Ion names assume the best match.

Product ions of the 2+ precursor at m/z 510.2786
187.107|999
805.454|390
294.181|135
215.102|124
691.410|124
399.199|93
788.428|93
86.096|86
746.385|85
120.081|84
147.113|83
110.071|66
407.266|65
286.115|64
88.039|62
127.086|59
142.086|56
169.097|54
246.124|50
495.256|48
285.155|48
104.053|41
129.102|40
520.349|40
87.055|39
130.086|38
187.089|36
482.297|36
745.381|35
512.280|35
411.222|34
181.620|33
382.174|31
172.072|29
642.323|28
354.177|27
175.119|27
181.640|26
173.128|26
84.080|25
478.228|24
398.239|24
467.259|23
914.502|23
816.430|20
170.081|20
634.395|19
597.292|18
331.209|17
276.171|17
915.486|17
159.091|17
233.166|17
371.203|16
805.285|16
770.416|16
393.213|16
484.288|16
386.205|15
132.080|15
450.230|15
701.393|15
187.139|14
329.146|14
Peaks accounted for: 84.080 is immonium K-NH3 | 86.096 is immonium L/I | 87.055 is immonium N | 88.039 is a1 | 120.081 is immonium F | 129.102 is y1-H2O | 130.086 is y1-NH3 | 147.113 is y1 | 172.072 is internal-NG | 187.107 is a2 | 215.102 is b2 | 276.171 is y2-H2O | 285.155 is internal-GNL | 286.115 is internal-NGN | 294.181 is y2 | 329.146 is b3 | 398.239 is internal-GNLL | 399.199 is internal-NGNL | 407.266 is y3 | 520.349 is y4 | 634.395 is y5 | 691.410 is y6 | 788.428 is y7-NH3 | 805.454 is y7
Top candidate: DVNGNLLFK (0.99)
Elemental formula: C46H74N12O14; Precursor neutral mass: 1018.543 Da; Peptide ends: one end was not made by the enzyme; Order not shown by the fragments: D1-V2

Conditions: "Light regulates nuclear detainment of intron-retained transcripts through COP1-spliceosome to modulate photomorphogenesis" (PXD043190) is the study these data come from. Sample organism: Arabidopsis thaliana. Sample details: genotype: DCS2 overexpression (YFP tag); treatment: immunoprecipitation bait DCS2 (YFP tag). Proteins were proteolysed with trypsin. Mass spectrometer Orbitrap Fusion, fragmentation HCD.